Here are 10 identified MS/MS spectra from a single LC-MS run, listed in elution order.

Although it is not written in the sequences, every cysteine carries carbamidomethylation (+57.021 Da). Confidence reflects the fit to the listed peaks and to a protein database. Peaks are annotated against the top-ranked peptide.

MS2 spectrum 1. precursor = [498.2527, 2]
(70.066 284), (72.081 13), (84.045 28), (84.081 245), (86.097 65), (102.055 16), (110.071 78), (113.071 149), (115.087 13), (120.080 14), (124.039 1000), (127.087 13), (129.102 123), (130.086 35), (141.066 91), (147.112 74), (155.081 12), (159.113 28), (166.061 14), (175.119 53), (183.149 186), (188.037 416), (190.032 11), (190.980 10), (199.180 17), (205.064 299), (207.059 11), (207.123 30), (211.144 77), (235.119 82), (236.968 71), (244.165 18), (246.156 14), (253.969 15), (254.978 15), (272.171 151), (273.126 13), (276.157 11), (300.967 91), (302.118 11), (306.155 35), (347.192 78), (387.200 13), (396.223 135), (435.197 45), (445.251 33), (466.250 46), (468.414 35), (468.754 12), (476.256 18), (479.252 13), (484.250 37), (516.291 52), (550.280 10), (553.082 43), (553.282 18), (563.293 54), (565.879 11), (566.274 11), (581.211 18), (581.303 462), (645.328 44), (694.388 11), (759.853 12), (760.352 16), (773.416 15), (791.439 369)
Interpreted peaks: 70.066 [imm. P], 84.045 [imm. E-H2O], 84.081 [imm. K-NH3], 86.097 [imm. L/I], 102.055 [imm. E], 110.071 [imm. H], 129.102 [y1-H2O], 130.086 [y1-NH3], 141.066 [b2-CH4SO], 147.112 [y1], 205.064 [b2], 276.157 [y2], 302.118 [b3], 306.155 [internal-PHA], 347.192 [y3], 396.223 [y7++], 435.197 [internal-PHAE], 445.251 [internal-PLPH], 466.250 [prec-CH4SO++], 484.250 [y4], 516.291 [internal-PLPHA], 563.293 [y5-H2O], 581.303 [y5], 694.388 [y6], 791.439 [y7]
First choice: GM(ox)PLPHAEK
Confidence in the match: secure, 99%
Chemical formula: C43H70N12O13S
Cleavages seen: 7 of 8

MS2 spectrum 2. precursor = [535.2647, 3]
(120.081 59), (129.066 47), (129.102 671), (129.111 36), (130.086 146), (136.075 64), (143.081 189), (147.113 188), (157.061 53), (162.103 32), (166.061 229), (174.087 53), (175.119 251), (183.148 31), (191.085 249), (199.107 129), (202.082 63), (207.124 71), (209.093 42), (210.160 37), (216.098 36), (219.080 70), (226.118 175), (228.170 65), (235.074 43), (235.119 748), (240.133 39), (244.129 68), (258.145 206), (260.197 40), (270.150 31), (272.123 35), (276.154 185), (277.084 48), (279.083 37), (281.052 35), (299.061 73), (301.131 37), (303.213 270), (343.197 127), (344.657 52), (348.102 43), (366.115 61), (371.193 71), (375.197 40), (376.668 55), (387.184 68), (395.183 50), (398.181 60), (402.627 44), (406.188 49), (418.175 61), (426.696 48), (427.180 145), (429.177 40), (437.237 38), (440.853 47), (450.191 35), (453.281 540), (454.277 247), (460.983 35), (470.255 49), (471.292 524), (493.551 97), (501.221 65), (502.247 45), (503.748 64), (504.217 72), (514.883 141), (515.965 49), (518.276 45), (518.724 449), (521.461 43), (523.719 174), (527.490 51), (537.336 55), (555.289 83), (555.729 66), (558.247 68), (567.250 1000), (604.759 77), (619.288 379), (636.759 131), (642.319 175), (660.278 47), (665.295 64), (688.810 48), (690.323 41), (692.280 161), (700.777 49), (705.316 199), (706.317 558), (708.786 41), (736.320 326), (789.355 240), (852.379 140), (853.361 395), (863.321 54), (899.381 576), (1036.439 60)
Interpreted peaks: 129.102 [y1-H2O], 130.086 [y1-NH3], 136.075 [imm. Y], 147.113 [y1], 210.160 [b2-H2O], 228.170 [b2], 258.145 [y2-H2O], 276.154 [y2], 343.197 [internal-VKD], 387.184 [y3-H2O], 398.181 [internal-PHY], 450.191 [y7++], 453.281 [b4-H2O], 470.255 [b8++], 471.292 [b4], 518.724 [y8++], 558.247 [y9-H2O++], 567.250 [y9++], 688.810 [y11++], 736.320 [y6], 899.381 [y7], 1036.439 [y8]
First choice: KVKDPHYAEMEEK
Confidence in the match: secure, 99%
Chemical formula: C70H110N18O23S
Cleavages seen: 8 of 12

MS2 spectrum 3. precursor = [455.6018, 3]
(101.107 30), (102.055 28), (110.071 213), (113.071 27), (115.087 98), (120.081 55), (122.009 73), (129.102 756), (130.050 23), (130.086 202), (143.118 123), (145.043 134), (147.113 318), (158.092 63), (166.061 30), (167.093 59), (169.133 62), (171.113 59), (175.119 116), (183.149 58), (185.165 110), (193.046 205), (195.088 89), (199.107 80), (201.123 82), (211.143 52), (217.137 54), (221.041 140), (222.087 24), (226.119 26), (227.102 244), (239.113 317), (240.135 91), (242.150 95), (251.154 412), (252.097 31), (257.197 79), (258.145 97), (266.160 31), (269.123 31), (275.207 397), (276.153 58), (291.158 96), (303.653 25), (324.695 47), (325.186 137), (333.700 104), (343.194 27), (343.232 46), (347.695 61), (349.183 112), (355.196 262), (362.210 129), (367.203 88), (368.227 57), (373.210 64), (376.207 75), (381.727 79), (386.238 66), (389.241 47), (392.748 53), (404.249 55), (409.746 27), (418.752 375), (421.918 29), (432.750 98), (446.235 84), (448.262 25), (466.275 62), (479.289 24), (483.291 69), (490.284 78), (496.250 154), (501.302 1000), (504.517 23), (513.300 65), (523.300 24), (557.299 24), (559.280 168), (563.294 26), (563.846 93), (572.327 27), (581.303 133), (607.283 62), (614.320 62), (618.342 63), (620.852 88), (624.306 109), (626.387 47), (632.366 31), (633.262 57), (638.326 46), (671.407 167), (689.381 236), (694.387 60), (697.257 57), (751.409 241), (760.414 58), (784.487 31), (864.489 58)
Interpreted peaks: 101.107 [imm. K], 102.055 [imm. E], 110.071 [imm. H], 129.102 [y1-H2O], 130.086 [y1-NH3], 143.118 [internal-LG-CO], 147.113 [y1], 171.113 [internal-LG], 183.149 [internal-LP-CO], 199.107 [internal-PE-CO], 211.143 [internal-LP], 227.102 [internal-PE], 239.113 [b2], 240.135 [internal-EK-H2O], 242.150 [y4-H2O++], 251.154 [y4++], 257.197 [y2-H2O], 258.145 [internal-EK], 266.160 [internal-HK], 275.207 [y2], 291.158 [b5++], 343.194 [internal-KVD], 347.695 [b6++], 355.196 [internal-PEK], 367.203 [b3], 376.207 [b7++], 386.238 [y3-H2O], 392.748 [y7++], 404.249 [y3], 421.918 [y11+++], 432.750 [b8++], 448.262 [b4-H2O], 466.275 [b4], 483.291 [y4-H2O], 501.302 [y4], 563.294 [b5-H2O], 563.846 [y10++], 581.303 [b5], 632.366 [y11++], 671.407 [y6], 694.387 [b6], 751.409 [b7], 784.487 [y7], 864.489 [b8]
First choice: THKVDLGLPEKK
Confidence in the match: secure, 99%
Chemical formula: C61H105N17O18
Cleavages seen: 11 of 11

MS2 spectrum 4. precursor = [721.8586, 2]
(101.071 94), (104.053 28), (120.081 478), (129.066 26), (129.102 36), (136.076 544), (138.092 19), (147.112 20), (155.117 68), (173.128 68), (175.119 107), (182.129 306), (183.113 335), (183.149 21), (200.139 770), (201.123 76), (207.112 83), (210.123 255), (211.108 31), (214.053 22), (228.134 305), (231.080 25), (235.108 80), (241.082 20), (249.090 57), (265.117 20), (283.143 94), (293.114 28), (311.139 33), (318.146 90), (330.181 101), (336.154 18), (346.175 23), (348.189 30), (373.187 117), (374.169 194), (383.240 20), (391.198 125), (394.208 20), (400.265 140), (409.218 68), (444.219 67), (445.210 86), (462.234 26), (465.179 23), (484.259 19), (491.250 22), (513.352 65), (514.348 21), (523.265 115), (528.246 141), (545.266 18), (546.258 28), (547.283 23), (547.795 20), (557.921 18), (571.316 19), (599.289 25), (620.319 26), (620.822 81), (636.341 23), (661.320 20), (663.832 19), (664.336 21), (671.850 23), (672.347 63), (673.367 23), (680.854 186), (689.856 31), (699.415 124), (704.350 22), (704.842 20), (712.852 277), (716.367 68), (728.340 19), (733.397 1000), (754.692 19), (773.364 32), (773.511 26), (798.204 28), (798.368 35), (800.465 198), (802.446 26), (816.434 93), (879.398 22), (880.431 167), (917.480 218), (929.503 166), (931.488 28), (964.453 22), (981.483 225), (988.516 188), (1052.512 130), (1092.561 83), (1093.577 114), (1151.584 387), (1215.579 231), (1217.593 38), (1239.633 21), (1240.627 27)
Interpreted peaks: 101.071 [a1], 104.053 [imm. M], 120.081 [imm. F], 136.076 [imm. Y], 175.119 [y1], 200.139 [a2], 207.112 [internal-YA-CO], 210.123 [b2-H2O], 211.108 [b2-NH3], 228.134 [b2], 231.080 [internal-TM(ox)-H2O], 235.108 [internal-YA], 249.090 [internal-TM(ox)], 318.146 [internal-YAT-H2O], 336.154 [internal-YAT], 373.187 [b3-H2O], 374.169 [b3-NH3], 391.198 [b3], 409.218 [y3], 444.219 [b4-H2O], 445.210 [b4-NH3], 462.234 [b4], 491.250 [y8++], 523.265 [y4], 545.266 [b5-H2O], 546.258 [b5-NH3], 599.289 [y10-H2O++], 636.341 [y5], 689.856 [prec-CH4SO++], 712.852 [prec-H2O++], 716.367 [y6-NH3], 733.397 [y6], 816.434 [y7-CH4SO], 880.431 [y7], 917.480 [y8-CH4SO], 964.453 [y8-NH3], 981.483 [y8], 988.516 [y9-CH4SO], 1052.512 [y9], 1151.584 [y10-CH4SO], 1215.579 [y10]
First choice: QVYATM(ox)PINSFR
Confidence in the match: secure, 99%
Chemical formula: C64H99N17O19S
Cleavages seen: 9 of 11

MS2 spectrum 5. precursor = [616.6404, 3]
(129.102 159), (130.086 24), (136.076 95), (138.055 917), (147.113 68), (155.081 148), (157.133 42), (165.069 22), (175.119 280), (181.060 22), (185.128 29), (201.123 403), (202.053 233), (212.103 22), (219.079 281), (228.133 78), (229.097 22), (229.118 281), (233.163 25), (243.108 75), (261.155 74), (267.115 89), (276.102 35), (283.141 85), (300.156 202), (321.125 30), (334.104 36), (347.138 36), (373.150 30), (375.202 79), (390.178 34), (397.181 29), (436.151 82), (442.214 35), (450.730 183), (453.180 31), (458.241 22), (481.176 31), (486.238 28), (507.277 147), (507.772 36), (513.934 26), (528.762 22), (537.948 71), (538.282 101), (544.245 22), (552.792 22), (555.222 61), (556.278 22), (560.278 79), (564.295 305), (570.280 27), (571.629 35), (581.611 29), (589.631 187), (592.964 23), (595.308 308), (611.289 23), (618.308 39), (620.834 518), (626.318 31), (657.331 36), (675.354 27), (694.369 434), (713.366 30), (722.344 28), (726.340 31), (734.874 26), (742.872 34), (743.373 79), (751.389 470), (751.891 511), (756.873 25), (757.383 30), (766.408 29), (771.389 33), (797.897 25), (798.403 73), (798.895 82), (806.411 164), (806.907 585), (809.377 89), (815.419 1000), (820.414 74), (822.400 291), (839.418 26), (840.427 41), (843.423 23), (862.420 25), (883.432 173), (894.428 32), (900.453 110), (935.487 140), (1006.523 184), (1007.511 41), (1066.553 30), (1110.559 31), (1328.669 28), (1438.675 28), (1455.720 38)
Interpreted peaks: 155.081 [b2-CH4SO], 175.119 [y1], 201.123 [internal-EV-CO], 219.079 [b2], 228.133 [internal-LN], 229.118 [internal-EV], 243.108 [internal-QN], 276.102 [internal-M(ox)Q], 283.141 [b3-CH4SO], 347.138 [b3], 375.202 [internal-NFL], 390.178 [internal-QNF], 397.181 [b4-CH4SO], 442.214 [y7-NH3++], 450.730 [y7++], 564.295 [y9++], 592.964 [y14+++], 595.308 [prec-CH4SO+++], 620.834 [y10++], 657.331 [y5-NH3], 694.369 [y11++], 726.340 [internal-PEVERD], 742.872 [y12-NH3++], 751.389 [y12++], 751.891 [y12++ isotope], 806.411 [y13-H2O++], 806.907 [y13-NH3++], 815.419 [y13++], 883.432 [y7-NH3], 900.453 [y7], 1110.559 [y9-NH3]
First choice: AM(ox)QNFLNLPEVERDR
Confidence in the match: secure, 99%
Chemical formula: C78H126N24O26S
Cleavages seen: 8 of 14

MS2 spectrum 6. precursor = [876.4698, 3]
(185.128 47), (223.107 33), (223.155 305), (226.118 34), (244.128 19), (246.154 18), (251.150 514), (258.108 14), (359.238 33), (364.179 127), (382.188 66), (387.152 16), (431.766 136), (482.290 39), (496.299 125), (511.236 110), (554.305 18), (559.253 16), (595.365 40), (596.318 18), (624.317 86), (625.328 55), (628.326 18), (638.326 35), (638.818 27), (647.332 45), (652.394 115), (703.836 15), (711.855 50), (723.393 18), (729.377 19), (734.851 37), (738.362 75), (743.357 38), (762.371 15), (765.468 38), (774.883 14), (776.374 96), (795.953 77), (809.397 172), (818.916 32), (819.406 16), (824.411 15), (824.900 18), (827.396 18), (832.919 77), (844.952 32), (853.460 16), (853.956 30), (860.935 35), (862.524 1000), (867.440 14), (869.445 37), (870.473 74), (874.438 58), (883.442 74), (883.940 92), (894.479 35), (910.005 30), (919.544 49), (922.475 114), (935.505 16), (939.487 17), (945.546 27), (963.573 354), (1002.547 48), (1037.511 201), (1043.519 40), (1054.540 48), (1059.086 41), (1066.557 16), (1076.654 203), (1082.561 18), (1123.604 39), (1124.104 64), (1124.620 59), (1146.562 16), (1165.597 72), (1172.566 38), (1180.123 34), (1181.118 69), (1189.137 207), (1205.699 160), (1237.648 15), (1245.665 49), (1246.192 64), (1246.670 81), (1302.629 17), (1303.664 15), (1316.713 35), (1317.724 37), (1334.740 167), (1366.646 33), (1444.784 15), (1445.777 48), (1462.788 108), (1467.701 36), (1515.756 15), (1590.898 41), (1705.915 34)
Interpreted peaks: 223.155 [a2], 244.128 [internal-DK], 246.154 [y2], 251.150 [b2], 258.108 [internal-QE], 359.238 [y3], 364.179 [b3-H2O], 382.188 [b3], 387.152 [internal-QEE], 431.766 [y8++], 482.290 [y9++], 496.299 [y4], 511.236 [b4], 595.365 [y5], 596.318 [a5], 624.317 [b5], 638.326 [b11-H2O++], 638.818 [b11-NH3++], 647.332 [b11++], 652.394 [y6], 711.855 [b12++], 723.393 [y13-NH3++], 738.362 [b6], 765.468 [y7], 776.374 [b13++], 795.953 [y14++], 809.397 [b7], 824.411 [b14-NH3++], 832.919 [b14++], 844.952 [y15-NH3++], 853.460 [y15++], 853.956 [y15++ isotope], 862.524 [y8], 870.473 [prec-H2O+++], 874.438 [b15-H2O++], 883.442 [b15++], 883.940 [b15++ isotope], 894.479 [a8], 910.005 [y16++], 922.475 [b8], 945.546 [y9-H2O], 963.573 [y9], 1002.547 [y18++], 1037.511 [b9], 1059.086 [y19++], 1066.557 [b19++], 1076.654 [y10], 1123.604 [y20++], 1124.104 [y20++ isotope], 1165.597 [b10], 1180.123 [y21-H2O++], 1189.137 [y21++], 1205.699 [y11], 1245.665 [y22++], 1316.713 [y12-H2O], 1317.724 [y12-NH3], 1334.740 [y12], 1444.784 [y13-H2O], 1445.777 [y13-NH3], 1462.788 [y13], 1590.898 [y14], 1705.915 [y15]
First choice: HLMELNALDKQEELTPLGVHLAR
Confidence in the match: secure, 99%
Chemical formula: C115H191N33O35S
Cleavages seen: 21 of 22
Probable second peptide in the scan: ALVTGYFM(ox)QVAHLER, charge 2, m/z 875.95; its peaks: 185.128 [b2], 554.305 [y4], 1146.562 [y9], 1366.646 [y11], 1467.701 [y12]

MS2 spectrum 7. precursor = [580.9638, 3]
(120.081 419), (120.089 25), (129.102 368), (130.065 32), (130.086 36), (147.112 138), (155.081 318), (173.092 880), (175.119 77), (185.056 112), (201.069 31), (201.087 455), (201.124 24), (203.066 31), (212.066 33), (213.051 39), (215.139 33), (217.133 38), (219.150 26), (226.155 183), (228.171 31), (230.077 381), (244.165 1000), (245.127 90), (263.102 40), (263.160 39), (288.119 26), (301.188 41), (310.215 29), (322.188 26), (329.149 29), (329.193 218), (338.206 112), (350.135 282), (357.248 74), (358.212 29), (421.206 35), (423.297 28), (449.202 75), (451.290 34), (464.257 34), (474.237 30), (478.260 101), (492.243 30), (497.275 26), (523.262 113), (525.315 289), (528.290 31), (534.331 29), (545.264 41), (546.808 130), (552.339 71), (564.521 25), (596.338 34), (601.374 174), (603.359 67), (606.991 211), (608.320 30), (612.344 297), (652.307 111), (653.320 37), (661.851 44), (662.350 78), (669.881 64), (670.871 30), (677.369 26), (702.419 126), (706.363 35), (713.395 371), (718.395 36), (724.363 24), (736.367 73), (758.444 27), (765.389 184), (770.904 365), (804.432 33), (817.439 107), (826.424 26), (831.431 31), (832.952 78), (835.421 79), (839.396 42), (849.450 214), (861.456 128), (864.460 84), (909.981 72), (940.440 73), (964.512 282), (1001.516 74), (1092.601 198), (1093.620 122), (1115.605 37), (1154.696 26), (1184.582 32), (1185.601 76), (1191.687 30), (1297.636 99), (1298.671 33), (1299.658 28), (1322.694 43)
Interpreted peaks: 120.081 [imm. F], 129.102 [y1-H2O], 130.086 [y1-NH3], 147.112 [y1], 173.092 [a2], 185.056 [internal-SD-H2O], 201.087 [b2], 203.066 [internal-SD], 217.133 [internal-PF-CO], 226.155 [y2-H2O], 228.171 [internal-VK], 244.165 [y2], 245.127 [internal-PF], 263.102 [internal-DF], 288.119 [b3], 301.188 [y5++], 350.135 [internal-SDF], 357.248 [y3], 358.212 [internal-PFL], 449.202 [internal-SDFV], 492.243 [internal-KFDT], 546.808 [y9++], 596.338 [y10++], 601.374 [y5], 669.881 [y11++], 702.419 [y6], 718.395 [y12-H2O++], 770.904 [y13++], 817.439 [y7], 826.424 [y14-H2O++], 835.421 [y14++], 964.512 [y8], 1092.601 [y9], 1191.687 [y10]
First choice: AESDFVKFDTPFLPK
Confidence in the match: secure, 99%
Chemical formula: C83H121N17O24
Cleavages seen: 13 of 14

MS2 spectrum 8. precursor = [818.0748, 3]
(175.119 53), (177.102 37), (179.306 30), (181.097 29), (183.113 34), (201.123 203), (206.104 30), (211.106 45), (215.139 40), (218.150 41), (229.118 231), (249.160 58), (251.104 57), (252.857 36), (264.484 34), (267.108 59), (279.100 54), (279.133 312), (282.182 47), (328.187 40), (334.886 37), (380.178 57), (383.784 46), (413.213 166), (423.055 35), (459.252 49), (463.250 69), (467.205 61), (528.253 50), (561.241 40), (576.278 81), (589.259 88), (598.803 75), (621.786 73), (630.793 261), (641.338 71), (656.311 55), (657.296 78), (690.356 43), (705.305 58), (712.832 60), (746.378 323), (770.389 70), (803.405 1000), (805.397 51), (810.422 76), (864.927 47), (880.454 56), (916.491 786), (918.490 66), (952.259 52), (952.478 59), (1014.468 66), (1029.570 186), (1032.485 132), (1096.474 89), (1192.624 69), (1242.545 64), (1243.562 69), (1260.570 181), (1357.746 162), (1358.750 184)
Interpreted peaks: 201.123 [a2], 211.106 [b2-H2O], 229.118 [b2], 251.104 [internal-DY-CO], 267.108 [internal-HE], 279.100 [internal-DY], 328.187 [b3], 413.213 [y3], 576.278 [y4], 589.259 [b5], 621.786 [b11-H2O++], 630.793 [b11++], 746.378 [y6], 803.405 [y7], 916.491 [y8], 1014.468 [b9-H2O], 1029.570 [y9], 1192.624 [y10], 1242.545 [b11-H2O], 1243.562 [b11-NH3], 1260.570 [b11]
First choice: EVVNM(ox)KEDALDYLIGGLYHEK
Confidence in the match: secure, 99%
Chemical formula: C109H170N26O36S
Cleavages seen: 10 of 20

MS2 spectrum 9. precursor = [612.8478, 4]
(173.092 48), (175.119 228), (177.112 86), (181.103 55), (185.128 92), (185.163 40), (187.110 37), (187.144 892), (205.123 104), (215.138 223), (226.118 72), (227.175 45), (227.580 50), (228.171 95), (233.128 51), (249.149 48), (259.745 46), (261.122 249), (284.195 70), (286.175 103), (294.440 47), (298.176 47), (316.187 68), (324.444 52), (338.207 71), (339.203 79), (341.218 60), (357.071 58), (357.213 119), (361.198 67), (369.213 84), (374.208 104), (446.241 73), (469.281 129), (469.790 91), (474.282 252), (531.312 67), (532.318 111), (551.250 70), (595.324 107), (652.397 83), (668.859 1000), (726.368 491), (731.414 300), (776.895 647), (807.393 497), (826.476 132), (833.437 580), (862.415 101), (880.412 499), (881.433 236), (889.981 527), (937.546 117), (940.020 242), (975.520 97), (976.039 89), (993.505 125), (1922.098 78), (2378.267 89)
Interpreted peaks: 173.092 [internal-TA], 175.119 [y1], 185.128 [internal-AI], 187.144 [a2], 215.138 [b2], 227.175 [internal-IL], 284.195 [internal-IAV], 286.175 [internal-LTA], 298.176 [b3-H2O], 316.187 [b3], 357.213 [internal-TAIA], 369.213 [b4-H2O], 446.241 [y11+++], 469.281 [y8++], 595.324 [y10++], 652.397 [b7-H2O], 668.859 [y11++], 726.368 [y12++], 776.895 [y13++], 833.437 [y14++], 889.981 [y15++], 937.546 [y8]
First choice: TLTAIAVILTN(deam)FHDGRPLPIER
Confidence in the match: probable, 90%
Chemical formula: C111H182N30O32
Cleavages seen: 10 of 21

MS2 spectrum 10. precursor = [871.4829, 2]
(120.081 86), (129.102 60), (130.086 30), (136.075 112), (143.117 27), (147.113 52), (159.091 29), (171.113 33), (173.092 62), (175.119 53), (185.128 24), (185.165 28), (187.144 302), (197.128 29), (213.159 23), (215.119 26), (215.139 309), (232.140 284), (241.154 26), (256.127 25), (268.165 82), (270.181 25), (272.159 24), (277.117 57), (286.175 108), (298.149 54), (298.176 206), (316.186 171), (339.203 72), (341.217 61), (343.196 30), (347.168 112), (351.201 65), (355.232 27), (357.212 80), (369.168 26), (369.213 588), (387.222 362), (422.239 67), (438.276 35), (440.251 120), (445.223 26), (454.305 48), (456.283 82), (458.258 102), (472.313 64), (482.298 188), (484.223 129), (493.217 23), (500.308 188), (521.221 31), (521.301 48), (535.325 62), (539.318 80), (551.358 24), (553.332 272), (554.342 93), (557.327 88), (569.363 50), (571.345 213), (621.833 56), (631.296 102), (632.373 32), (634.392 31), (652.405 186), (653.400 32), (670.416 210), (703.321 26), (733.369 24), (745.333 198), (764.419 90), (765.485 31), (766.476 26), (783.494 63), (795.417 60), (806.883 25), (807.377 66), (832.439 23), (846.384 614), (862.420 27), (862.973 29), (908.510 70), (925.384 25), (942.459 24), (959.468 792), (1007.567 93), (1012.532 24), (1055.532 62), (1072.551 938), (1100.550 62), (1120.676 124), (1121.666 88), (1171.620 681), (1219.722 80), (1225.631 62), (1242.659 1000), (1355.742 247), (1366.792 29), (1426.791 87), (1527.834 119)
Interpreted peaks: 120.081 [imm. F], 143.117 [internal-AV-CO], 171.113 [internal-AV], 173.092 [internal-TA], 175.119 [y1], 185.128 [internal-AI], 185.165 [internal-VI-CO], 187.144 [a2], 197.128 [b2-H2O], 213.159 [internal-VI], 215.139 [b2], 232.140 [y2], 268.165 [internal-LTA-H2O], 286.175 [internal-LTA], 298.176 [b3-H2O], 316.186 [b3], 347.168 [y3], 355.232 [internal-AIAV], 357.212 [internal-TAIA], 369.213 [b4-H2O], 387.222 [b4], 472.313 [a5], 482.298 [b5-H2O], 484.223 [y4], 500.308 [b5], 553.332 [b6-H2O], 571.345 [b6], 621.833 [y11++], 631.296 [y5], 652.405 [b7-H2O], 670.416 [b7], 745.333 [y6], 764.419 [y14++], 765.485 [b8-H2O], 783.494 [b8], 846.384 [y7], 862.973 [prec-NH3++], 959.468 [y8], 1055.532 [y9-NH3], 1072.551 [y9], 1171.620 [y10], 1225.631 [y11-NH3], 1242.659 [y11], 1355.742 [y12], 1426.791 [y13], 1527.834 [y14]
First choice: TLTAIAVILTNFHDGR
Confidence in the match: secure, 99%
Chemical formula: C78H128N22O23
Cleavages seen: 14 of 15

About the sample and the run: Species sampled: Homo sapiens. Cleavage enzyme: trypsin. Fragmentation was done with HCD.